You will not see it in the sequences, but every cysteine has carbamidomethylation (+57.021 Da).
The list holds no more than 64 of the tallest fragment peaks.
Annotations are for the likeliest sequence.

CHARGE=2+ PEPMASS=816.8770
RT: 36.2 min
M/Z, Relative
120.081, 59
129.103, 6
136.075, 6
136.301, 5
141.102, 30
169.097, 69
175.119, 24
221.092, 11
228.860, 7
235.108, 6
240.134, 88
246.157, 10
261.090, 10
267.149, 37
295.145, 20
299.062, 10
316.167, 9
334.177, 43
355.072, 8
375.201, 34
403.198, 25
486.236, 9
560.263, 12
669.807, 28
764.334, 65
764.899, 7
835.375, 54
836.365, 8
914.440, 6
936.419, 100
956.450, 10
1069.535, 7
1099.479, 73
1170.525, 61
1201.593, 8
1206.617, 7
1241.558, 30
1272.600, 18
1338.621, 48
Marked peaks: 120.081 immonium F; 136.075 immonium Y; 141.102 internal PA-CO; 169.097 internal PA; 175.119 y(1); 235.108 internal AY; 240.134 internal PAA; 246.157 y(2); 267.149 a(2); 295.145 b(2); 316.167 internal FPA; 375.201 y(3); 403.198 internal PAAY; 669.807 y(13)^2+; 764.334 y(7); 835.375 y(8); 936.419 y(9); 1099.479 y(10); 1170.525 y(11); 1241.558 y(12); 1338.621 y(13)
Best candidate: FFPAAYTAGCTAEAR - very high, 99%
Calculated mass: 1631.7402 Da; Backbone bonds with an ion: 10 of 14; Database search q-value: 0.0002; Precursor neutral mass: 1631.739 Da

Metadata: The sample material stems from Caulobacter vibrioides. Conditions of this sample: strain: NA1000 derivative; material: cells; extract: anti-FLAG co-immunoprecipitation after formaldehyde crosslinking. Proteolysis: trypsin. Spectra were acquired by HCD fragmentation; the instrument was Q Exactive Plus.